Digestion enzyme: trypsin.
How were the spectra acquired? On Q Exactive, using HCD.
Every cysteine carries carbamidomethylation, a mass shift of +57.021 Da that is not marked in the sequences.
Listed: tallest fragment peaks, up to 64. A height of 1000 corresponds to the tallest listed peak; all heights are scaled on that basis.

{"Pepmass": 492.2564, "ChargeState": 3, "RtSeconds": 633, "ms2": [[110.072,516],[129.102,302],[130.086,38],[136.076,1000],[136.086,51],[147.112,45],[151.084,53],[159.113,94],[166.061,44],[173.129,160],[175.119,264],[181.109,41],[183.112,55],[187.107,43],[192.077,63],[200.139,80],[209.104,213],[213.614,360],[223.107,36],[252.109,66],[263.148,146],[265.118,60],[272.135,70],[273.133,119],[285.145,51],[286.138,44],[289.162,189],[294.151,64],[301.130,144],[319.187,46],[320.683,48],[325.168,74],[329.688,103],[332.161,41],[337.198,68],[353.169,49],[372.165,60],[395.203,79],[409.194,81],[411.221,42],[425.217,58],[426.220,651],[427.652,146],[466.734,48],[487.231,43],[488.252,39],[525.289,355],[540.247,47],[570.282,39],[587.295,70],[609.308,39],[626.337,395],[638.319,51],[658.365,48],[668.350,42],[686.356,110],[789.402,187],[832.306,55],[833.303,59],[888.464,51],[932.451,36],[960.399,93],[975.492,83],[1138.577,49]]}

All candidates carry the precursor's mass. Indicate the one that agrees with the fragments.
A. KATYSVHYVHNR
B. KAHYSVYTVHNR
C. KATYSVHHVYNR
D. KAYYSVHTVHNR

B

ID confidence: 99%
Assignments: 175.12 = y(1); 289.16 = y(2); 426.22 = y(3); 213.61 = y(3)^2; 525.29 = y(4); 263.15 = y(4)^2; 626.34 = y(5); 789.40 = y(6); 395.20 = y(6)^2; 888.46 = y(7); 975.49 = y(8); 488.25 = y(8)^2; 638.32 = y(10)^2; 200.14 = b(2); 337.20 = b(3); 587.30 = b(5); 294.15 = b(5)^2; 686.36 = b(6); 425.22 = b(7)^2; 272.14 = y(2)-17; 409.19 = y(3)-17; 609.31 = y(5)-17; 183.11 = b(2)-17; 319.19 = b(3)-18; 285.15 = b(5)-18^2; 668.35 = b(6)-18; 466.73 = b(8)-18^2; 658.37 = a(6); 159.11 = int. SV-28; 181.11 = int. AH-28; 187.11 = int. SV; 209.10 = int. AH; 252.11 = int. HN; 265.12 = int. YT; 273.13 = int. HY-28; 301.13 = int. HY; 372.17 = int. AHY; 487.23 = int. HYSV; 110.07 = imm H; 136.08 = imm Y